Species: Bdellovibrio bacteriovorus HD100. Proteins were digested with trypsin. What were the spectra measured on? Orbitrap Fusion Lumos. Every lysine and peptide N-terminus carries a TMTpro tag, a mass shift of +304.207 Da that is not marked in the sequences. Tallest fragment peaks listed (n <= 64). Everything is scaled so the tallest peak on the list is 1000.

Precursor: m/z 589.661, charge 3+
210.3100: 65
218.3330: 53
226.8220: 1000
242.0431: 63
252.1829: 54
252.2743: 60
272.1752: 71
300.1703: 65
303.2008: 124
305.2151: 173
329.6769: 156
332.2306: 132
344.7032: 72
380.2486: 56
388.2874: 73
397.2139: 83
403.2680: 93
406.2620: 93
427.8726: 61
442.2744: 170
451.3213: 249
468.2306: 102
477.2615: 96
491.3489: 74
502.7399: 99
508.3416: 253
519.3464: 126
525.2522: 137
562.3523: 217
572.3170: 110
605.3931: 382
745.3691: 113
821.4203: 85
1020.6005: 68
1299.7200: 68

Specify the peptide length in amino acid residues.
Its length is 10 residues.

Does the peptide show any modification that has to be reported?
No, there is none to report.

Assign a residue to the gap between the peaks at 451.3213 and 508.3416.
Spacing 57.0203 -> glycine (G), residue mass 57.0215.

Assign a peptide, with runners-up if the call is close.
* HSEYNNIPGK [secure, 99%]

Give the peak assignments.
451.32: y1
508.34: y2
605.39: y3
303.20: y3++
442.27: b1
329.68: b3++
821.42: b4
468.23: b5++
525.25: b6++
305.22: intact tag

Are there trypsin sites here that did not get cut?
None present.